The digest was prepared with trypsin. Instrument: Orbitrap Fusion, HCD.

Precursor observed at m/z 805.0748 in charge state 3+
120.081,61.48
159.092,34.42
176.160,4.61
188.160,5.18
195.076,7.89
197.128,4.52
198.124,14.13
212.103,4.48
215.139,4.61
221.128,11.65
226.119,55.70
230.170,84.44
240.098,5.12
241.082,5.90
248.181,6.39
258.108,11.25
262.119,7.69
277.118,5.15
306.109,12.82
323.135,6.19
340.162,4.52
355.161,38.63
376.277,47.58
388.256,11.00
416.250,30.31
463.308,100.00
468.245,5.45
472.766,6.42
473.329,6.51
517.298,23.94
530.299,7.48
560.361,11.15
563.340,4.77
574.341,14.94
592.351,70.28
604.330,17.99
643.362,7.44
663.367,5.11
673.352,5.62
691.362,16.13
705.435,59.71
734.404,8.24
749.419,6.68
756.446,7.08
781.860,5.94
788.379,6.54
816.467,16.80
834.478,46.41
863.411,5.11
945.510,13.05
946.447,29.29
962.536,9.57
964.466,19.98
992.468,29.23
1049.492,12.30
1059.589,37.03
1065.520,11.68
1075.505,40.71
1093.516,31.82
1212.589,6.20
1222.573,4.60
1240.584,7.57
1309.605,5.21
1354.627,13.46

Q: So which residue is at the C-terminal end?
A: Lysine, symbol K.

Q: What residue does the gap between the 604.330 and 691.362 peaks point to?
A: Gap: 87.032 | Match: serine (S) | Residue mass: 87.032

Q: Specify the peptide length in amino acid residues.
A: Number of residues: 16.

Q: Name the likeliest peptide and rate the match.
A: (tmt)-WTSSDWTFNPQELESK(tmt) (almost certain)

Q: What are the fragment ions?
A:
463.308	y2
230.170	tag ion
592.351	y3
120.081	imm. F
705.435	y4
226.119	internal PQ
376.277	y1
834.478	y5
1075.505	b7-H2O
355.161	internal PQE
1059.589	y7
159.092	imm. W
1093.516	b7
416.250	b1
992.468	b6
517.298	b2
604.330	b3
816.467	y5-H2O
691.362	b4
574.341	y3-H2O
198.124	internal PQ-CO
1354.627	b9
945.510	y6-NH3
1065.520	a7
258.108	internal QE
388.256	a1
962.536	y6
262.119	internal FN
1240.584	b8
530.299	y7²⁺
788.379	b5-H2O
472.766	y6-H2O²⁺
1212.589	a8
673.352	b4-H2O
468.245	internal PQEL
240.098	internal QE-H2O
663.367	a4
1222.573	b8-H2O
340.162	internal NPQ
212.103	internal NP

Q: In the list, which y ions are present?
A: y1, y2, y3, y4, y5, y6 and y7.

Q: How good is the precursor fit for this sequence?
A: The calculated m/z is 805.0741, so the error is +0.9 ppm.

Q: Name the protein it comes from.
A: Kynurenine--oxoglutarate transaminase 3 (Kyat3, Q58FK9), residues 188 to 203.

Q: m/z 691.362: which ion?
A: Ion: b4. m/z: 691.362. Corresponds to the first 4 residues (WTSS), charge 1+.